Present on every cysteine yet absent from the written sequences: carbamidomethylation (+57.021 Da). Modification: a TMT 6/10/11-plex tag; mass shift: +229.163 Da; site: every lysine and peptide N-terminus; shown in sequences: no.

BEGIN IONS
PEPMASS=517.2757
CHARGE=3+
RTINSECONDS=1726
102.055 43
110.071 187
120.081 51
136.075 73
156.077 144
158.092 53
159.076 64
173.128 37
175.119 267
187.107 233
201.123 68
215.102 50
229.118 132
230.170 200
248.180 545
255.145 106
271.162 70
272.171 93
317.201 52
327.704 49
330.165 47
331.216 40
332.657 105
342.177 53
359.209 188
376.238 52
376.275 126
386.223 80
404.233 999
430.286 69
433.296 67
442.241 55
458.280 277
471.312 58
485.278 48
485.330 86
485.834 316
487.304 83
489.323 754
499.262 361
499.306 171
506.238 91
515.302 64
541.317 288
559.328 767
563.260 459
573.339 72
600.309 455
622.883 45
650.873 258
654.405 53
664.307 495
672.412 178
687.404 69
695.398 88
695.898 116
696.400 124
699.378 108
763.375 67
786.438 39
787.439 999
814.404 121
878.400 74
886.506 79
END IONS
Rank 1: EVTIDVTGM[+15.9949]SPR (99%)
Molecular formula: C62[13C]4H113N16[15N]O23S | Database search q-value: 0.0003 | Source protein: 3-isopropylmalate dehydratase large subunit (leuC, A0A6P1ZH56) | Protein positions: 260-271 | Stretches of unproven order: M9-S10
Fragment matches: 175.119 -> y1, 272.171 -> y2, 506.238 -> y4, 563.260 -> y5, 664.307 -> y6, 332.657 -> y6^2+, 763.375 -> y7, 878.400 -> y8, 359.209 -> b1, 458.280 -> b2, 559.328 -> b3, 672.412 -> b4, 787.439 -> b5, 886.506 -> b6, 158.092 -> y1-NH3, 255.145 -> y2-NH3, 342.177 -> y3-NH3, 442.241 -> y4-CH4SO, 499.262 -> y5-CH4SO, 600.309 -> y6-CH4SO, 699.378 -> y7-CH4SO, 814.404 -> y8-CH4SO, 541.317 -> b3-H2O, 654.405 -> b4-H2O, 331.216 -> a1, 430.286 -> a2, 159.076 -> int. TG, 173.128 -> int. VT-CO, 187.107 -> int. DV-CO, 201.123 -> int. VT, 215.102 -> int. DV, 229.118 -> int. ID, 330.165 -> int. TID, 102.055 -> imm E, 230.170 -> whole tag

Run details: Organism: Oceanidesulfovibrio marinus. Sample details: run type: fraction series; strain: CS1; material: cells. The protease used was trypsin. Instrument: Q Exactive Plus (fragmentation by HCD).